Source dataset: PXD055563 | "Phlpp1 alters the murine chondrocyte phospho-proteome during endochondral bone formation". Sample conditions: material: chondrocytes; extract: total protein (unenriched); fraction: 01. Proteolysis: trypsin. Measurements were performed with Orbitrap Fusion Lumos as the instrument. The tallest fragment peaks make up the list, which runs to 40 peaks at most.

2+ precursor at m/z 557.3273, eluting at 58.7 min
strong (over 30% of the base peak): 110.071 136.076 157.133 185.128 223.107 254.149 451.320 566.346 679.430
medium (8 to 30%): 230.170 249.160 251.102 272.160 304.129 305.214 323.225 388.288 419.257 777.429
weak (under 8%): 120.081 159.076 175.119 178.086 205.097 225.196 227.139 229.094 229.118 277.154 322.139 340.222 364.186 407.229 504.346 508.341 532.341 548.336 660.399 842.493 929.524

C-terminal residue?
K, lysine.

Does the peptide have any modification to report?
Yes. What should be reported: a TMTpro tag on K7.

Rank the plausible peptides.
1. LASYLDK(tmtpro)	secure, 99%

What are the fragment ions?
[(451.320, "y1"), (566.346, "y2"), (679.430, "y3"), (842.493, "y4"), (929.524, "y5"), (185.128, "b2"), (272.160, "b3"), (548.336, "y2-H2O"), (254.149, "b3-H2O"), (157.133, "a2"), (159.076, "internal-AS"), (223.107, "internal-SY-CO"), (229.118, "internal-LD"), (249.160, "internal-YL-CO"), (251.102, "internal-SY"), (277.154, "internal-YL"), (304.129, "internal-ASY-H2O"), (322.139, "internal-ASY"), (364.186, "internal-SYL"), (136.076, "Y immonium"), (305.214, "tag ion")]

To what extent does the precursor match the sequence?
The m/z should be 557.3274 in theory, so the error is -0.2 ppm.

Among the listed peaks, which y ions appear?
y1, y2, y3, y4 and y5.